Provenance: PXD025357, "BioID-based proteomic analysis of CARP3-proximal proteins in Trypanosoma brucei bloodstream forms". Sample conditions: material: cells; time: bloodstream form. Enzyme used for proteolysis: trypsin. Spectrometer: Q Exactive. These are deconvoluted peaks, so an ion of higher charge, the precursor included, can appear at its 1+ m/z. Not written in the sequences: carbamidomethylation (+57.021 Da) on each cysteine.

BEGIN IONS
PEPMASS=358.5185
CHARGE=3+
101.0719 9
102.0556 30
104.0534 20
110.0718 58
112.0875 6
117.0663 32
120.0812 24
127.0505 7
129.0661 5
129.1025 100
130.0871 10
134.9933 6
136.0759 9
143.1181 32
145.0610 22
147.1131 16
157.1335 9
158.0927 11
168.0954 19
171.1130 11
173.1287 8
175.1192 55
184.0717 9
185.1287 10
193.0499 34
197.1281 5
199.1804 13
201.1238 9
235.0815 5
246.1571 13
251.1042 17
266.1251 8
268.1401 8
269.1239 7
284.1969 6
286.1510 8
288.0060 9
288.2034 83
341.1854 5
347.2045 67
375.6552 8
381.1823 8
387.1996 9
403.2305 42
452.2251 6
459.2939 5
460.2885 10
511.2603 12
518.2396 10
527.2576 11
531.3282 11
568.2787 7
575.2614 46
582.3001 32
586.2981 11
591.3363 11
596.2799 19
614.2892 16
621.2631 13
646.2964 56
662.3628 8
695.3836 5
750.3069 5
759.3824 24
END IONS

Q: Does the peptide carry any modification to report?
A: Yes. To report: oxidation on M9.

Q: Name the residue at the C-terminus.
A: K, lysine.

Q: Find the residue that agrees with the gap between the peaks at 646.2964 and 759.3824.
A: Spacing 113.0860 -> leucine or isoleucine (L/I), residue mass 113.0841.

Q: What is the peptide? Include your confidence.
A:
  GSGLIAGHM(ox)SK (prob. 0.99)

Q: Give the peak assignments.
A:
| m/z | ion |
|---|---|
| 147.1131 | y1+ |
| 381.1823 | y3+ |
| 518.2396 | y4+ |
| 575.2614 | y5+ |
| 646.2964 | y6+ |
| 759.3824 | y7+ |
| 145.0610 | b2+ |
| 129.1025 | y1-H2O+ |
| 130.0871 | y1-NH3+ |
| 511.2603 | y5-CH4SO+ |
| 582.3001 | y6-CH4SO+ |
| 695.3836 | y7-CH4SO+ |
| 127.0505 | b2-H2O+ |
| 184.0717 | b3-H2O+ |
| 117.0663 | a2+ |
| 266.1251 | int. AGH |
| 284.1969 | int. GLI |
| 104.0534 | immonium M |
| 110.0718 | immonium H |

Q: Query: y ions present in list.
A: y1, y3, y4, y5, y6 and y7.

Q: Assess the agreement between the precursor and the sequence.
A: The theoretical value, m/z 358.5185, yields a relative error of +0.1 ppm.

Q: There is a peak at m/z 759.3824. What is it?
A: At m/z 759.3824 the ion is y7+, which denotes the last 7 residues (IAGHMSK), charge 1+.